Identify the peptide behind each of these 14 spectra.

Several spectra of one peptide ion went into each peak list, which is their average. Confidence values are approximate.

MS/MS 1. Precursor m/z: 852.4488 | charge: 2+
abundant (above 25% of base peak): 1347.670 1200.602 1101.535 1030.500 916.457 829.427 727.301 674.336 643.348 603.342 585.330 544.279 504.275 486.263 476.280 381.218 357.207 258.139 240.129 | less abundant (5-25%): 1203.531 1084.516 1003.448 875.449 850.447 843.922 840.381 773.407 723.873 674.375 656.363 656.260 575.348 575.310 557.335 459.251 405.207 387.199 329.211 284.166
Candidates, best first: {"GTVVFVANSWVYPHK": "99%"}
Order not fixed by the main ion series: G1-T2, H14-K15
Fragment matches: y_2 = 284.166, y_3 = 381.218, y_4 = 544.279, y_5 = 643.348, y_6 = 829.427, y_7 = 916.457, y_8 = 1030.500, y_9 = 1101.535, y_10 = 1200.602, y_11 = 1347.670, y_11^2+ = 674.336, y_12^2+ = 723.873, y_13^2+ = 773.407, b_3 = 258.139, b_4 = 357.207, b_5 = 504.275, b_6 = 603.342, b_7 = 674.375, b_9 = 875.449, y_9-NH3 = 1084.516, b_3-H2O = 240.129, b_5-H2O = 486.263, b_6-H2O = 585.330, b_7-H2O = 656.363, a_4 = 329.211, a_5 = 476.280, a_6 = 575.348, p-NH3^2+ = 843.922

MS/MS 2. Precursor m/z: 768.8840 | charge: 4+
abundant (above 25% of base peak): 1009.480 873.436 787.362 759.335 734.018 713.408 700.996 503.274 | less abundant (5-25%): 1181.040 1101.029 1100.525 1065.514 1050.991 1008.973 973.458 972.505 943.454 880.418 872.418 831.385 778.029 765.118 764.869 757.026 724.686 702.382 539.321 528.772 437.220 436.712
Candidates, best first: {"KGC(cam)TPSQLALAWVHHQGNDVC(cam)PIPGTTK": "90%"}
Order not fixed by the main ion series: K1-Q7, V13-D19, P22-I23, P24-K28
Fragment matches: y_5 = 503.274, y_7 = 713.408, y_8 = 873.436, y_8^2+ = 437.220, y_9 = 972.505, y_16^2+ = 880.418, y_17^2+ = 973.458, y_18^2+ = 1008.973, y_19^2+ = 1065.514, y_20^2+ = 1101.029, b_7 = 759.335, b_8 = 872.418, b_8^2+ = 436.712, b_9 = 943.454, b_10^2+ = 528.772, b_19^2+ = 1050.991, b_19^3+ = 700.996, b_20^2+ = 1100.525, b_20^3+ = 734.018, b_21^3+ = 787.362, y_18^2+ isotope = 1009.480

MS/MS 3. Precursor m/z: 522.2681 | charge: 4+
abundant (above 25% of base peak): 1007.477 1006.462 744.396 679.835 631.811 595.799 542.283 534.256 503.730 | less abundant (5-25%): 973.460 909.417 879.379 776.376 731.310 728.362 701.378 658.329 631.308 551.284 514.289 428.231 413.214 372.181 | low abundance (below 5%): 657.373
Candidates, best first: {"KQDAVWPAALPDHPFHEK": "90%"}
Order not fixed by the main ion series: K1-D3, A4-V5, A9-L10, D12-F15, H16-K18
Fragment matches: y_3 = 413.214, y_7 = 909.417, y_8 = 1006.462, y_8^2+ = 503.730, y_10^2+ = 595.799, y_11^2+ = 631.308, y_12^2+ = 679.835, b_3 = 372.181, b_5 = 542.283, b_6 = 728.362, y_6-H2O = 776.376, a_5 = 514.289, internal-PDHPFH = 731.310, y_8 isotope = 1007.477

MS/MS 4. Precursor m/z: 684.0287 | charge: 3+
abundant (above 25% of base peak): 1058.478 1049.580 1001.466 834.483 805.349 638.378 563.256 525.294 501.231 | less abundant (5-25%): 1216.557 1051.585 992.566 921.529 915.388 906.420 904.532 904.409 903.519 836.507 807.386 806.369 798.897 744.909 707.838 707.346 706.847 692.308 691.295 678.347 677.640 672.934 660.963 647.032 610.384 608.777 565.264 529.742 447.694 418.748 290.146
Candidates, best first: {"KADPLLPVSAGPVNQSWDR": "99%"}
Order not fixed by the main ion series: K1-L5, P7-V8, S16-W17, D18-R19
Fragment matches: y_2 = 290.146, y_4 = 563.256, y_5 = 691.295, y_6 = 805.349, y_7 = 904.409, y_8 = 1001.466, y_8^2+ = 501.231, y_9 = 1058.478, y_9^2+ = 529.742, y_10^2+ = 565.264, y_11 = 1216.557, y_11^2+ = 608.777, y_13^2+ = 706.847, b_5 = 525.294, b_6 = 638.378, b_8 = 834.483, b_9 = 921.529, b_10 = 992.566, b_11 = 1049.580, b_9-H2O = 903.519, a_6 = 610.384, p-NH3^3+ = 678.347, y_5 isotope = 692.308, b_9-H2O isotope = 904.532

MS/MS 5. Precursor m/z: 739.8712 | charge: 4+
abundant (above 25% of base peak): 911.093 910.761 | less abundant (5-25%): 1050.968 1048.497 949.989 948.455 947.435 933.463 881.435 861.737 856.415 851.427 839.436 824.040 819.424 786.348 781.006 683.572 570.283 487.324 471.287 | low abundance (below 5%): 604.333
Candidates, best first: {"ILFLLEQAHWFYEDNSVEHNPNLK": "90%"}
Order not fixed by the main ion series: F3-L4, E6-V17, E18-N20, N22-K24
Fragment matches: y_4 = 471.287, y_7 = 851.427, y_19^3+ = 786.348, y_20^3+ = 824.040, y_22^3+ = 910.761, y_23^3+ = 948.455, b_4 = 487.324, b_21^3+ = 861.737, y_8-NH3 = 933.463

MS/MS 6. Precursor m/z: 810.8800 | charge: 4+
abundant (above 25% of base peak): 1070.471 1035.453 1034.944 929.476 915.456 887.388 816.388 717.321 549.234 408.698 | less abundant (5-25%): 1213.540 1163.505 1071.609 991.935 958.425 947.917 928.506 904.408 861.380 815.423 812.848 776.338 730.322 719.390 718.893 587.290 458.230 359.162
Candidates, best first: {"HADPQPAVVWASSSSVYGLNTDAPFSEDHR": "90%"}
Order not fixed by the main ion series: H1-Q5, P6-A7, S15-D22, P24-R30
Fragment matches: y_7 = 887.388, y_8 = 958.425, y_16^2+ = 904.408, y_17^2+ = 947.917, y_19^2+ = 1034.944, y_20^2+ = 1070.471, y_21^2+ = 1163.505, b_5 = 549.234, b_7 = 717.321, b_7^2+ = 359.162, b_8 = 816.388, b_8^2+ = 408.698, b_9 = 915.456, b_9^2+ = 458.230, y_19^2+ isotope = 1035.453

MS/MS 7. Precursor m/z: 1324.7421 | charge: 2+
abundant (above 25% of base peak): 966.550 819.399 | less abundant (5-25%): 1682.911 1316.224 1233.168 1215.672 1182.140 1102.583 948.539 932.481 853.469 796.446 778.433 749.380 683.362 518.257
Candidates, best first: {"IATPTAQLGLPELQLGIIPGFGGTQR": "90%"}
Order not fixed by the main ion series: I1-T3, P4-Q7, P11-Q14, G16-I17, P19-F21, G22-R26
Fragment matches: y_5 = 518.257, y_8 = 819.399, y_9 = 932.481, y_11 = 1102.583, y_12 = 1215.672, y_16 = 1682.911, y_23^2+ = 1182.140, b_7 = 683.362, b_8 = 796.446, b_9 = 853.469, b_10 = 966.550, b_8-H2O = 778.433, b_10-H2O = 948.539

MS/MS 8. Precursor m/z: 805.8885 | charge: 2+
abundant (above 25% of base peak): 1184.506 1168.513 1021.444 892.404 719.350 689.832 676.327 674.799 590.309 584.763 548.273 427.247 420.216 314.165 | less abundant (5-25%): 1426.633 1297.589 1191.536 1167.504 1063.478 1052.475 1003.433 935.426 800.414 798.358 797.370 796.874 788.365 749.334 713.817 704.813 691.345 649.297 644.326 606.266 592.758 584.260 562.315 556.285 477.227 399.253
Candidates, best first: {"LAELYESEQQWSK": "99%"}
Order not fixed by the main ion series: S7-E8, W11-K13
Fragment matches: y_3 = 420.216, y_4 = 548.273, y_5 = 676.327, y_7 = 892.404, y_8 = 1021.444, y_9 = 1184.506, y_9^2+ = 592.758, y_10 = 1297.589, y_10^2+ = 649.297, y_11 = 1426.633, y_11^2+ = 713.817, y_12^2+ = 749.334, b_3 = 314.165, b_4 = 427.247, b_5 = 590.309, b_6 = 719.350, b_8 = 935.426, b_9 = 1063.478, b_10 = 1191.536, y_8-H2O = 1003.433, y_11-H2O^2+ = 704.813, b_7-H2O = 788.365, a_4 = 399.253, a_5 = 562.315, p-H2O^2+ = 796.874, p-NH3^2+ = 797.370, internal-AELY = 477.227

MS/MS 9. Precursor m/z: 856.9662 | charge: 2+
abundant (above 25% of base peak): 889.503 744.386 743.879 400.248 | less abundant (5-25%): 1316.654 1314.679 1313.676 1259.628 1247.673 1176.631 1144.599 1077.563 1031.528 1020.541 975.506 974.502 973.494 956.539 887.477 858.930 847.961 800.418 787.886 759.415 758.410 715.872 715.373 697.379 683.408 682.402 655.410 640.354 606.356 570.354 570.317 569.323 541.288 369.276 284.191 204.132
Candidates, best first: {"ILGLGDLGSQ(deam)GMGIPVGK": "99%"}
Order not fixed by the main ion series: G11-M12, G13-I14, P15-V16, G17-K18
Fragment matches: y_2 = 204.132, y_4 = 400.248, y_6 = 570.354, y_8 = 758.410, y_9 = 887.477, y_10 = 974.502, y_11 = 1031.528, y_12 = 1144.599, y_13 = 1259.628, y_14 = 1316.654, y_15^2+ = 715.373, y_16^2+ = 743.879, y_17^2+ = 800.418, b_3 = 284.191, b_6 = 569.323, b_7 = 682.402, b_14 = 1313.676, p-H2O^2+ = 847.961, y_15^2+ isotope = 715.872, y_16^2+ isotope = 744.386, b_14 isotope = 1314.679

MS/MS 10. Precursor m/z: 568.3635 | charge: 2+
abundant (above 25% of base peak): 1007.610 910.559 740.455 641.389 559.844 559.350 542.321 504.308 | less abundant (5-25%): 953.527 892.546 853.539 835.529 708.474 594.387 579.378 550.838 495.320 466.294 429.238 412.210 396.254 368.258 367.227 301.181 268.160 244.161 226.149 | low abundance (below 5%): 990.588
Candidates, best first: {"KPGIVVIQGPK": "99%"}
Order not fixed by the main ion series: P10-K11
Fragment matches: y_2 = 244.161, y_3 = 301.181, y_4 = 429.238, y_5 = 542.321, y_6 = 641.389, y_7 = 740.455, y_8 = 853.539, y_9 = 910.559, y_10 = 1007.610, y_10^2+ = 504.308, b_2 = 226.149, b_4 = 396.254, b_5 = 495.320, b_6 = 594.387, b_8 = 835.529, b_9 = 892.546, y_4-NH3 = 412.210, y_10-NH3 = 990.588, a_4 = 368.258, p-H2O^2+ = 559.350, p-NH3^2+ = 559.844, internal-PGI = 268.160, internal-PGIV = 367.227, internal-PGIVV = 466.294, internal-PGIVVI = 579.378

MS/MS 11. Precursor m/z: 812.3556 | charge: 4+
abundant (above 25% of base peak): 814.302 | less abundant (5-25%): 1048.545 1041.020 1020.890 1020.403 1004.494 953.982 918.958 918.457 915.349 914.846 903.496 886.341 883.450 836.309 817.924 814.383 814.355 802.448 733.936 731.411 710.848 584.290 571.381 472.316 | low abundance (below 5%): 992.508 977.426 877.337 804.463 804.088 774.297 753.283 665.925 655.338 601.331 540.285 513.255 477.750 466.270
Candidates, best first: {"HDDWAFEEGPHSDFTGPNC(cam)GSTAC(cam)VALIR": "90%"}
Order not fixed by the main ion series: H1-T15, P17-N18, G20-S21, A26-R29
Fragment matches: y_4 = 472.316, y_5 = 571.381, y_6 = 731.411, y_7 = 802.448, y_8 = 903.496, b_15^2+ = 886.341, b_16^2+ = 914.846, b_18^2+ = 1020.403, b_19^3+ = 733.936, b_13-H2O^2+ = 753.283, b_15-H2O^2+ = 877.337, b_16^2+ isotope = 915.349, b_18^2+ isotope = 1020.890

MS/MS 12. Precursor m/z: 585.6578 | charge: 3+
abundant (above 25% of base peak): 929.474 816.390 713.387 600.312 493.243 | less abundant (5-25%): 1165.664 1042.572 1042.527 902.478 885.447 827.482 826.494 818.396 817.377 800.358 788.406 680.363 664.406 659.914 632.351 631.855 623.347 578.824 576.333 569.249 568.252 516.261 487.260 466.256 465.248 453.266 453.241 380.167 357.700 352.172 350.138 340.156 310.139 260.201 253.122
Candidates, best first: {"HGGGALPPELLLFLSPH": "99%"}
Order not fixed by the main ion series: H1-A5, P8-E9, P16-H17
Fragment matches: y_2 = 253.122, y_3 = 340.156, y_4 = 453.241, y_5 = 600.312, y_6 = 713.387, y_7 = 826.494, y_10 = 1165.664, y_11^2+ = 631.855, b_5 = 380.167, b_6 = 493.243, b_9 = 816.390, b_10 = 929.474, b_10^2+ = 465.248, b_11 = 1042.572, a_5 = 352.172, a_9 = 788.406, internal-PELL = 453.266, y_11^2+ isotope = 632.351

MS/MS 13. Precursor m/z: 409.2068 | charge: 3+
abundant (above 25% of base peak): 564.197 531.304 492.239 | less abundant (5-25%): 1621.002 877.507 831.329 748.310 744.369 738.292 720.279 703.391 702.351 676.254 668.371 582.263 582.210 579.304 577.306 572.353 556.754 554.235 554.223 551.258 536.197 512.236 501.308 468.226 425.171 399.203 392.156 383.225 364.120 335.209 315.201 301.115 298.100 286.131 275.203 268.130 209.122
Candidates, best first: {"LEADEHPSTVK": "99%"}
Order not fixed by the main ion series: A3-D4, P7-K11
Fragment matches: y_5 = 531.304, y_6 = 668.371, y_7^2+ = 399.203, y_9^2+ = 492.239, y_10^2+ = 556.754, y_4-NH3^2+ = 209.122, internal-PST = 286.131

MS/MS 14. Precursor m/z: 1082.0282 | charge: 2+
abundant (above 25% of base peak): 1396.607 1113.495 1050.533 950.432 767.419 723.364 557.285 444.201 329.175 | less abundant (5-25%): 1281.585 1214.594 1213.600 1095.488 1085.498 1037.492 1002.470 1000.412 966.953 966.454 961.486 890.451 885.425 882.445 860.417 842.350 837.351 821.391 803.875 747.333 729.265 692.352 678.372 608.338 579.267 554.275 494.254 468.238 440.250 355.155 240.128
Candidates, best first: {"ITGISGYEEYPADPILDPAAA": "90%"}
Order not fixed by the main ion series: I1-Y7, P11-A12, P14-I15, P18-A21
Fragment matches: y_4 = 329.175, y_5 = 444.201, y_6 = 557.285, y_8 = 767.419, y_9 = 882.445, y_11 = 1050.533, y_12 = 1213.600, b_7 = 692.352, b_8 = 821.391, b_9 = 950.432, b_10 = 1113.495, b_12 = 1281.585, b_13 = 1396.607, b_10-H2O = 1095.488, a_10 = 1085.498, internal-PAA = 240.128, internal-DPAA = 355.155, internal-PADPI = 494.254, y_12 isotope = 1214.594

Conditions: Material from Zea mays was analysed. Fragmentation was carried out by CID.